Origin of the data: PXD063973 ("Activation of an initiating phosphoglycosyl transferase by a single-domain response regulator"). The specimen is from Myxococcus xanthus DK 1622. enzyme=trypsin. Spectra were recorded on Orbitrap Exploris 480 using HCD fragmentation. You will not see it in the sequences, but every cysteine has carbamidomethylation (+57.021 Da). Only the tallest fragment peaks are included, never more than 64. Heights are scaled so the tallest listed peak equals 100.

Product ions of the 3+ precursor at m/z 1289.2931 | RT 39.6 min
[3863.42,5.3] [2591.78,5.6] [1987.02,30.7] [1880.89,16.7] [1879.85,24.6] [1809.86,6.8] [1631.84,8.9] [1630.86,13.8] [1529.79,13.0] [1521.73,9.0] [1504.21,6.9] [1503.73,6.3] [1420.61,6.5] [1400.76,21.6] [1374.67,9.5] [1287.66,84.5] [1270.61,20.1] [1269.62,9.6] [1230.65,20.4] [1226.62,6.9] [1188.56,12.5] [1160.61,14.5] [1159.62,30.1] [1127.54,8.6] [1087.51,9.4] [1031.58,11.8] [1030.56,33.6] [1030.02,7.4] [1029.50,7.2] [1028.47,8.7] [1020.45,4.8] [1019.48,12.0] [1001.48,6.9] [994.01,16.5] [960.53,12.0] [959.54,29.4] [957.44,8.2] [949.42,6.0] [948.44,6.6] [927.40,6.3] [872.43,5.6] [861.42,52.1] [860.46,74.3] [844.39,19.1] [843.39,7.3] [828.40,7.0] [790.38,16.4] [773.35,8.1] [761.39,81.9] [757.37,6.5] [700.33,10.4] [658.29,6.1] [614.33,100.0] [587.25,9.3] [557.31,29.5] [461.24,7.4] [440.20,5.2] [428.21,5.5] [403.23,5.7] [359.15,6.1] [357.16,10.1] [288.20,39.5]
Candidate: FLAEASGNAPETVSFGTEAPQMTELGAEAVVFGPGDIR
Estimated confidence: 0.99
Modified residues: none
Calculated mass: 3864.8516 Da
Mass error: +1.5 ppm
Intensity explained: 80%
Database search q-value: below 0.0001
Observed mass: 3864.857 Da
Explained peaks:
y2: 288.20
y3: 403.23
y5: 557.31
y6: 614.33
y7: 761.39
y8: 860.46
y9: 959.54
y10: 1030.56
y11: 1159.62
y12: 1230.65
y13: 1287.66
y14: 1400.76
y15: 1529.79
y16: 1630.86
y19: 1987.02
y19^2: 994.01
b4: 461.24
b8: 790.38
b9: 861.42
b11: 1087.51
b12: 1188.56
b14: 1374.67
b15: 1521.73
b19: 1879.85
y17-H2O^2: 872.43
b8-NH3: 773.35
b9-H2O: 843.39
b9-NH3: 844.39
b13-H2O: 1269.62
b13-NH3: 1270.61
b15-H2O: 1503.73
int PQM: 357.16
int AEAS: 359.15
int PQMTE: 587.25
int PQMTEL: 700.33